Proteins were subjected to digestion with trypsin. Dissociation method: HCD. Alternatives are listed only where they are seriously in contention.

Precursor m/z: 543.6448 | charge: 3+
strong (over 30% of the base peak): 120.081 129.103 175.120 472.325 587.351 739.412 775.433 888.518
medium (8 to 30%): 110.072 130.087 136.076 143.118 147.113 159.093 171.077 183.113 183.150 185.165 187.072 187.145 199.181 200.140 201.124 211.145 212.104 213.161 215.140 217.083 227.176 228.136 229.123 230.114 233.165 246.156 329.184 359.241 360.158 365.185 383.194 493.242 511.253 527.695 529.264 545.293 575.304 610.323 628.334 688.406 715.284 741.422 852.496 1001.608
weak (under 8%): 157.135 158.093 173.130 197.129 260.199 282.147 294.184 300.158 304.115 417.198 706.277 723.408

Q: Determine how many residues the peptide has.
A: Its length is 15 residues.

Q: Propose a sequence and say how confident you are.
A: EGLTQVLISTDLLAR
Match confidence: near certain, 99%

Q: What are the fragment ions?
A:
775.433 → y_7
472.325 → y_4
888.518 → y_8
175.120 → y_1
587.351 → y_5
688.406 → y_6
610.323 → b_6-H2O
628.334 → b_6
359.241 → y_3
230.114 → int(TQ)
511.253 → b_5-H2O
383.194 → b_4-H2O
529.264 → b_5
246.156 → y_2
201.124 → int(IS)
187.072 → b_2
199.181 → int(LI-CO)
741.422 → b_7
200.140 → int(QV-CO)
329.184 → int(TQV)
1001.608 → y_9
213.161 → int(VL)
185.165 → int(VL-CO)
187.145 → int(LT-CO)
227.176 → int(LI)
228.136 → int(QV)
215.140 → int(LT)
212.104 → int(TQ-H2O)
183.113 → int(IS-H2O)
217.083 → int(TD)
300.158 → b_3
304.115 → int(STD)
723.408 → b_7-H2O
294.184 → y_5 2+
417.198 → int(ISTD)
197.129 → int(LT-H2O)
173.130 → int(IS-CO)
282.147 → b_3-H2O
158.093 → y_1-NH3

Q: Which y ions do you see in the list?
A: y1, y2, y3, y4, y5, y6, y7, y8 and y9.

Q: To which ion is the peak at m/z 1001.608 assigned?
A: The peak at m/z 1001.608 is y_9: the last 9 residues (LISTDLLAR), charge 1+.